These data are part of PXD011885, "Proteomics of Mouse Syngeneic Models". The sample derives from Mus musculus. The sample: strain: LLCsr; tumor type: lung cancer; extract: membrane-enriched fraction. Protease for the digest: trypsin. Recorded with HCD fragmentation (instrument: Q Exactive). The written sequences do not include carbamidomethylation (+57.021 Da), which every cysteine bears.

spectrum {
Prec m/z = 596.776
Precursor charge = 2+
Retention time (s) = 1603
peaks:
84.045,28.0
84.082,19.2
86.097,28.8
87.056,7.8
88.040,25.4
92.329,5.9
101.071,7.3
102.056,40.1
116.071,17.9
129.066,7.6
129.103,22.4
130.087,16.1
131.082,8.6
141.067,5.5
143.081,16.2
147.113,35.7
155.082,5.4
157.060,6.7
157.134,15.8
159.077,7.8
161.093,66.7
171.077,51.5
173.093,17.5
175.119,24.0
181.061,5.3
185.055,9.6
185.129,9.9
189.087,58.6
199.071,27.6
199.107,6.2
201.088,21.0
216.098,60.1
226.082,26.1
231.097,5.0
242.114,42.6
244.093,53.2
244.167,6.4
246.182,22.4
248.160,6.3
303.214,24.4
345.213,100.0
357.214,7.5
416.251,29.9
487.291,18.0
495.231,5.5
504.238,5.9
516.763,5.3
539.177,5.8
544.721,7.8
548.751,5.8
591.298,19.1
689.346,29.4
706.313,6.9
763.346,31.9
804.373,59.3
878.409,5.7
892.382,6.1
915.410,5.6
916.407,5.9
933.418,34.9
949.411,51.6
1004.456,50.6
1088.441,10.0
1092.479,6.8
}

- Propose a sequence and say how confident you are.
  TSAEDSDAAPTK (fairly confident, 90%)

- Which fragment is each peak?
  147.113 -> y1 +K, 248.160 -> y2 +T, 345.213 -> y3 +P, 416.251 -> y4 +A, 487.291 -> y5 +A, 689.346 -> y7 +SD, 804.373 -> y8 +D, 933.418 -> y9 +E, 1004.456 -> y10 +A, 189.087 -> b2 +TS, 129.103 -> y1-H2O, 130.087 -> y1-NH3, 915.410 -> y9-H2O, 171.077 -> b2-H2O, 242.114 -> b3-H2O, 161.093 -> a2, 131.082 -> int. SA-CO, 141.067 -> int. SA-H2O, 143.081 -> int. AA, 159.077 -> int. SA, 173.093 -> int. AE-CO, 199.107 -> int. PT, 201.088 -> int. AE, 84.045 -> Imm-E-H2O, 84.082 -> Imm-K-NH3, 88.040 -> Imm-D, 102.056 -> Imm-E, 916.407 -> y9-H2O isotope

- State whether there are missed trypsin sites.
  Count: 0.

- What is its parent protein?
  Nucleolar GTP-binding protein 2 (Gnl2, Q99LH1), residues 642 to 653.

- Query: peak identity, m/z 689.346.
  Assignment for m/z 689.346: y7, i.e. the last 7 residues (SDAAPTK), charge 1+.